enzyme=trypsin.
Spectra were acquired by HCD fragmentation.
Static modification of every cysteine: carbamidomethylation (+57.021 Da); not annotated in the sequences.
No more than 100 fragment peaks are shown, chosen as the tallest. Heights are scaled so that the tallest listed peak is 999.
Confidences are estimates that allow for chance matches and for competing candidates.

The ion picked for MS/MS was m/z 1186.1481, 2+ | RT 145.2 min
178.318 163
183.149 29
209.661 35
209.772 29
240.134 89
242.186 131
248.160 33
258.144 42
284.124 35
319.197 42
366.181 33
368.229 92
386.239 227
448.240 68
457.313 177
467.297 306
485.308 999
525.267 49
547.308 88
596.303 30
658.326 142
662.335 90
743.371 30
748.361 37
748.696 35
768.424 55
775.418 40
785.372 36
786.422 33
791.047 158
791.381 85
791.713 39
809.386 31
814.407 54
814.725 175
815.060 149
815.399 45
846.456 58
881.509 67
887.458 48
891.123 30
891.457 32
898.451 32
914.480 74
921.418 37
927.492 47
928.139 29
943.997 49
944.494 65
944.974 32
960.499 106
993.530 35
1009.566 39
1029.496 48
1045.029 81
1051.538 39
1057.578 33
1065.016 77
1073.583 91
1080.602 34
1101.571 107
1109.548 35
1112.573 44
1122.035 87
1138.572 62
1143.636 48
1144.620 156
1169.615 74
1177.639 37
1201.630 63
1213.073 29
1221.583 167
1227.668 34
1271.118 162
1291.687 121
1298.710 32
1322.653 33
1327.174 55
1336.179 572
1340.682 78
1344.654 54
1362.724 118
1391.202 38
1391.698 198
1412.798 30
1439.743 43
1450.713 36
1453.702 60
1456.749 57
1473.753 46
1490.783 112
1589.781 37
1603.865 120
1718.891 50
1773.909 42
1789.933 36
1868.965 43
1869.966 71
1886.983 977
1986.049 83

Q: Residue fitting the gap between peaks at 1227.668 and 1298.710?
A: Taking the difference yields 71.042, in agreement with alanine (A), residue mass 71.037.

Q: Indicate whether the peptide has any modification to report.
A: None.

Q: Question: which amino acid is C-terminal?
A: Lysine, symbol K.

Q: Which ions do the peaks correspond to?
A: {"b3-18": 240.134, "internal LK": 242.186, "y2": 248.160, "b3": 258.144, "internal PAD": 284.124, "y3": 319.197, "b4-18": 368.229, "b4": 386.239, "y4": 448.240, "a5": 457.313, "b5-18": 467.297, "b5": 485.308, "internal PADIQ": 525.267, "y5": 547.308, "internal PADIQA": 596.303, "y6": 662.335, "b8": 768.424, "y7": 775.418, "y8": 846.456, "b9": 881.509, "y18(2+)": 943.997, "y18(2+)+i": 944.494, "y9": 960.499, "y19(2+)": 993.530, "b10": 1009.566, "y20(2+)": 1057.578, "y10": 1073.583, "b11": 1080.602, "y11": 1144.620, "p-17(2+)": 1177.639, "b12": 1227.668, "y12": 1291.687, "b13": 1298.710, "y13": 1362.724, "y14-17": 1473.753, "y14": 1490.783, "y15": 1603.865, "y16": 1718.891, "y17": 1789.933, "y18-18": 1868.965, "y18-17": 1869.966, "y18": 1886.983, "y19": 1986.049}

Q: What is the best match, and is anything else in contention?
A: GSLKVPADIQAFALNALDVEATK
Assignment confidence: 0.99

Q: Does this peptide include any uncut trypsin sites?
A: 1 (after K4).

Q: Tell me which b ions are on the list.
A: b3, b4, b5, b8, b9, b10, b11, b12 and b13.

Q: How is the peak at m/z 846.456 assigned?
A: m/z 846.456 is due to y8, that is, the last 8 residues (ALDVEATK), charge 1+.